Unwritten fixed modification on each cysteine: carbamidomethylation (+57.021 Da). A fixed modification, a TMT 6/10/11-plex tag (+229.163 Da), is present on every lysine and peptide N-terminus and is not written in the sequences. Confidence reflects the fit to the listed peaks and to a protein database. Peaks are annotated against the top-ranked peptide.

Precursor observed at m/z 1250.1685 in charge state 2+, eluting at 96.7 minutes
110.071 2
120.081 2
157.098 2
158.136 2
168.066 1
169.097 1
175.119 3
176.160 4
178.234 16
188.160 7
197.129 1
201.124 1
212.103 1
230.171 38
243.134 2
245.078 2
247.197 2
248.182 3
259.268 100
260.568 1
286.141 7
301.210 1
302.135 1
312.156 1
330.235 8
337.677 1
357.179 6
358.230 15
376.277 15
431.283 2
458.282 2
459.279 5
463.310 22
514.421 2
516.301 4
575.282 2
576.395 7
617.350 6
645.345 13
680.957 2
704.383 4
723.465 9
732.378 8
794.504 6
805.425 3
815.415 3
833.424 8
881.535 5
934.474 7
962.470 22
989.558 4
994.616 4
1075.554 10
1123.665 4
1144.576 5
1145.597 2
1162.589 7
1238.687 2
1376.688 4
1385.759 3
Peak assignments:
| m/z | ion |
|---|---|
| 376.277 | y1+ |
| 463.310 | y2+ |
| 576.395 | y3+ |
| 723.465 | y4+ |
| 794.504 | y5+ |
| 881.535 | y6+ |
| 994.616 | y7+ |
| 1123.665 | y8+ |
| 1238.687 | y9+ |
| 358.230 | b1+ |
| 459.279 | b2+ |
| 516.301 | b3+ |
| 645.345 | b4+ |
| 732.378 | b5+ |
| 833.424 | b6+ |
| 962.470 | b7+ |
| 1075.554 | b8+ |
| 1162.589 | b9+ |
| 1376.688 | b11+ |
| 704.383 | y11-NH3++ |
| 815.415 | b6-H2O+ |
| 1144.576 | b9-H2O+ |
| 330.235 | a1+ |
| 431.283 | a2+ |
| 617.350 | a4+ |
| 805.425 | a6+ |
| 934.474 | a7+ |
| 201.124 | IS internal |
| 243.134 | EI internal |
| 245.078 | DE internal |
| 302.135 | SVD internal |
| 120.081 | immonium F |
| 230.171 | tag ion |
Shortlist:
#1 QTGESTEISVDELSAFISK	very high, 99%
Mods: only the fixed ones
Elemental formula: C103[13C]8H181N23[15N]2O39
Calculated mass: 2498.3158 Da
Matched intensity: 59%
Backbone bonds with an ion: 18 of 18
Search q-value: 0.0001
From protein: Proline--tRNA ligase (proS, O31755)
Protein positions: 545-563
Protein's organism: Bacillus subtilis
Measured neutral mass: 2498.322 Da

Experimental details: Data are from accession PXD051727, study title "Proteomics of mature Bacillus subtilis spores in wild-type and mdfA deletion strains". The sample was prepared from Bacillus subtilis PY79. Sample details: strain: PY79; material: mature spores; extract: high pH reversed-phase peptide fraction; fraction: 3. Peptides were generated by digestion with trypsin. Source instrument: Orbitrap Fusion.